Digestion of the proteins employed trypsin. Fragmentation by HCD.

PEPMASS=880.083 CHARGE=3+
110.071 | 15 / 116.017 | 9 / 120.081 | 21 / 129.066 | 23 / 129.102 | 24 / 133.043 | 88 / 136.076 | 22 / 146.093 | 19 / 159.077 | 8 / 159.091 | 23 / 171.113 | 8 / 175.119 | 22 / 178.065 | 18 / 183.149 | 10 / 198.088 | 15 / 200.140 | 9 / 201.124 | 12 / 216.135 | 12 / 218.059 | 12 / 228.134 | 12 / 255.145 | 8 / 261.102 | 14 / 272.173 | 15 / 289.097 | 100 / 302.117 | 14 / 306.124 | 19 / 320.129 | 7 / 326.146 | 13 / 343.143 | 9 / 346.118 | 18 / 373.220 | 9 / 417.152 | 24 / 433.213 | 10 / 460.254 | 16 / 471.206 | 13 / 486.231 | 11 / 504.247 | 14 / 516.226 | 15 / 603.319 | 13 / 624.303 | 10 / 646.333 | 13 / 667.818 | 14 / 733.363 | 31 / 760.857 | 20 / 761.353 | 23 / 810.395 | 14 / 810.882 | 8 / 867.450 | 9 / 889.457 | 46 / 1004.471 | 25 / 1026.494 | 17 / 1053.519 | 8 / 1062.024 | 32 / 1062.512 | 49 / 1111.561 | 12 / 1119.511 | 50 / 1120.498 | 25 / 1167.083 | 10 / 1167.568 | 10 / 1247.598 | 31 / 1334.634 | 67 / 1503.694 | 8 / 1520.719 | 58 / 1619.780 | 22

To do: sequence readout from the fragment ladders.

Precursor m/z 880.083, charge 3+, neutral mass 2637.227 Da.

With water plus a proton (19.018) as the starting point, the y ladder from the C-terminus reads:
y1 175.119: +156.101 = R
y2 272.173: +97.054 = P
y3 373.220: +101.047 = T
y4 460.254: +87.034 = S
y5 646.333: +186.079 = W
y6 733.363: +87.030 = S
y ion 889.457: +156.094 = tentatively R, or G + V, order unknown
y ion 1004.471: +115.014 = D
y ion 1119.511: +115.040 = D
y ion 1247.598: +128.087 = K
y ion 1334.634: +87.036 = S
y ion 1520.719: +186.085 = W
y ion 1619.780: +99.061 = V
Last y -> MH+ (whole peptide): 1018.45 = a gap (residues unknown)

We read the b series from the N-terminus, starting from a proton (1.007):
b ion 129.066: +128.059 = tentatively Q, or A + G, order unknown
b ion 289.097: +160.031 = C(+57.02)
b ion 417.152: +128.055 = Q
b ion 516.226: +99.074 = V

The complement of y 1619.780 lies 503.24 from b 516.226: a gap (residues unknown)

Result: <128.059>C(+57.02)QV<503.24>VWSKDD<156.094>SWSTPR, incomplete where a mass is shown.

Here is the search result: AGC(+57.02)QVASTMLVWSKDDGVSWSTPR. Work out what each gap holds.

Gap 128.059 -> AG (128.059)
Gap 503.24 -> ASTML (503.241)
Gap 156.094 -> GV (156.090)
Calculated mass 2637.232 Da; observed 2637.227 Da.

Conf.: confident
Peak annotations:
y1 175.12
y2 272.17
y3 373.22
y4 460.25
y5 646.33
y6 733.36
y8 889.46
y9 1004.47
y10 1119.51
y11 1247.60
y11(2+) 624.30
y12 1334.63
y12(2+) 667.82
y13 1520.72
y13(2+) 760.86
y14 1619.78
y14(2+) 810.40
y18(2+) 1026.49
y19(2+) 1062.02
y20(2+) 1111.56
b2 129.07
b3 289.10
b4 417.15
b5 516.23
y2-NH3 255.15
y13-NH3 1503.69
y19-NH3(2+) 1053.52
y21-NH3(2+) 1167.08
a3 261.10
internal AS 159.08
internal VA 171.11
internal QV-CO 200.14
internal SK 216.14
internal GC(+57.02) 218.06
internal QV 228.13
internal STM-H2O 302.12
internal STM 320.13
internal GC(+57.02)Q 346.12
internal STML 433.21
immonium C(cam) 133.04
immonium W 159.09
y13(2+) iso1 761.35